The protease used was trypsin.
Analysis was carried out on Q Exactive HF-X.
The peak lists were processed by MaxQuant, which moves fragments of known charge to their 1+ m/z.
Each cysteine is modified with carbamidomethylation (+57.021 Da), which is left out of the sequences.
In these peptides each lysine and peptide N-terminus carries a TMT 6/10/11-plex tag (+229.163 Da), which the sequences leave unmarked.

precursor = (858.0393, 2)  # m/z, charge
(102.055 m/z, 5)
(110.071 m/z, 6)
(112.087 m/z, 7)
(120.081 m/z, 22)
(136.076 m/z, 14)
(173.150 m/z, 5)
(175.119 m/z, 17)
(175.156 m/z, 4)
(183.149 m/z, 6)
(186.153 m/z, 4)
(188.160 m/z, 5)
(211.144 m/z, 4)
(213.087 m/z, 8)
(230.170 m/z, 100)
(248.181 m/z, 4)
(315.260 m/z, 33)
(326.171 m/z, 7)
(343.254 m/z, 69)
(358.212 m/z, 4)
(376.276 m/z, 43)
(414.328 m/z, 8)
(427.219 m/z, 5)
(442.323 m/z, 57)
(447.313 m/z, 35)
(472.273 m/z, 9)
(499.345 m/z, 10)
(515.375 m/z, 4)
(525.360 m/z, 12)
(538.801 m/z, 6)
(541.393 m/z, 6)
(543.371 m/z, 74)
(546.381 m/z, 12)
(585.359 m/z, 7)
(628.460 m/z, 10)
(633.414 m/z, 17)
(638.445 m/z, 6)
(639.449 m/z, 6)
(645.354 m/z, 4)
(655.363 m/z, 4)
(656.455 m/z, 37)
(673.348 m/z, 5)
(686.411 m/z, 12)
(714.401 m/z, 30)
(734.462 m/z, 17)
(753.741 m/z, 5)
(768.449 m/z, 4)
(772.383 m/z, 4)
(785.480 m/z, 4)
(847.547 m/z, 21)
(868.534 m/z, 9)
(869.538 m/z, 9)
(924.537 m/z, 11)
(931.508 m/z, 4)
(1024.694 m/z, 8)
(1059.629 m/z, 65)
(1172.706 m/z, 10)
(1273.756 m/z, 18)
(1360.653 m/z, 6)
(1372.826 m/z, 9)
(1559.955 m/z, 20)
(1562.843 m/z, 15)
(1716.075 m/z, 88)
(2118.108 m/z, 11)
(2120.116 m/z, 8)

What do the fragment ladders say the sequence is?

Given a precursor m/z of 858.0393 and a charge of 2+, the neutral mass equals 1714.064 Da.

y ladder, read from the C-terminal end, beginning with water plus a proton (19.018):
y1 376.276: +357.258 = K(+229.16)
y2 447.313: +71.037 = A
y3 546.381: +99.068 = V
y4 633.414: +87.033 = S
y5 734.462: +101.048 = T
y6 847.547: +113.085 = L/I
y8 1059.629: +212.082 = a gap, perhaps D + P
y9 1172.706: +113.077 = L/I
y10 1273.756: +101.050 = T
y11 1372.826: +99.070 = V
From the last y ion to the whole peptide (MH+): 342.25 = L/I with the terminal +229.16

In the b series, reading runs from the N-terminus and begins at a proton (1.007):
b1 343.254: +342.247 = L/I with the terminal +229.16
b2 442.323: +99.069 = V
b3 543.371: +101.048 = T
b4 656.455: +113.084 = L/I
b6 868.534: +212.079 = a gap, perhaps D + P

So far the sequence reads LVTL(212.079 Da)LTSVAK, with masses in place of the unread parts. Read L as L or I.

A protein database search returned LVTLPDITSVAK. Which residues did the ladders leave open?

212.079 Da is PD, whose residues add up to 212.080.
Whole peptide: calculated 1714.065 Da, measured 1714.064.

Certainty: 99%
Annotation: internal LP-CO = 183.149; internal LP = 211.144; internal PD = 213.087; tag ion = 230.170; a1 = 315.260; internal LPD = 326.171; b1 = 343.254; y1 = 376.276; a2 = 414.328; internal TLPD = 427.219; b2 = 442.323; y2 = 447.313; a3 = 515.375; b3-H2O = 525.360; b3 = 543.371; y3 = 546.381; a4 = 628.460; y4 = 633.414; b4-H2O = 638.445; b4 = 656.455; y5 = 734.462; y6 = 847.547; b6 = 868.534; b6 M+1 = 869.538; y8 = 1059.629; y9 = 1172.706; y10 = 1273.756; y11 = 1372.826